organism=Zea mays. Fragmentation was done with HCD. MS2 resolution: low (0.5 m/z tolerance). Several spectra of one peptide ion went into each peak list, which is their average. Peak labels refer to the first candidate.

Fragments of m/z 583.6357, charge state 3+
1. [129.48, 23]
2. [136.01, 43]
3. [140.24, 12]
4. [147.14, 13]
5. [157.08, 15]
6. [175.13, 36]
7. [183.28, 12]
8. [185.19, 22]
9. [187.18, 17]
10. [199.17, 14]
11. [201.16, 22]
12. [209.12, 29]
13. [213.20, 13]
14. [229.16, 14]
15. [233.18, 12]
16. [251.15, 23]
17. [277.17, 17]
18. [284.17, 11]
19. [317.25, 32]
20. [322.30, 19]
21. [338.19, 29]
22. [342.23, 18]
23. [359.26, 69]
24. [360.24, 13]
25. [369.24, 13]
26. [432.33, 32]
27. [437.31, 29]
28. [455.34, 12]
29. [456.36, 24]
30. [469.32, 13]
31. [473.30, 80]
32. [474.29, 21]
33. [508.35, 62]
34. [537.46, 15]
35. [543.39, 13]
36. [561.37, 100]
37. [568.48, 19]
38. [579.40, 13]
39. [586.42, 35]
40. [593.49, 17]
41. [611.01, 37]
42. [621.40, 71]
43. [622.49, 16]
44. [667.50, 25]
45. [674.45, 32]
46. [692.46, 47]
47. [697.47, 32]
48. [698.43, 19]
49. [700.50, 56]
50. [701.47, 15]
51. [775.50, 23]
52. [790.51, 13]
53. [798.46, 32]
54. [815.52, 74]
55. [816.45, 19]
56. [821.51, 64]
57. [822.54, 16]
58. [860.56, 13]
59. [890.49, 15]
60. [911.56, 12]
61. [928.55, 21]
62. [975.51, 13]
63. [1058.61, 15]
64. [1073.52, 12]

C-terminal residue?
It is arginine (R).

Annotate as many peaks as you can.
175.13 -> y1, 359.26 -> y3, 473.30 -> y4, 586.42 -> y5, 700.50 -> y6, 815.52 -> y7, 928.55 -> y8, 209.12 -> b2, 338.19 -> b3, 437.31 -> b4, 508.35 -> b5, 692.46 -> b7, 821.51 -> b8, 342.23 -> y3-NH3, 455.34 -> y4-H2O, 798.46 -> y7-NH3, 911.56 -> y8-NH3, 674.45 -> b7-H2O, 621.40 -> b6 or y11++, 360.24 -> y3 isotope, 474.29 -> y4 isotope, 701.47 -> y6 isotope, 816.45 -> y7 isotope, 822.54 -> b8 isotope

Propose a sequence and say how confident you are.
  AHEVAIAELDNLNPSR, 0.99

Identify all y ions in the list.
y1, y3, y4, y5, y6, y7 and y8.

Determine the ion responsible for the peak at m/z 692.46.
m/z 692.46 is labelled b7, which refers to the first 7 residues (AHEVAIA), charge 1+.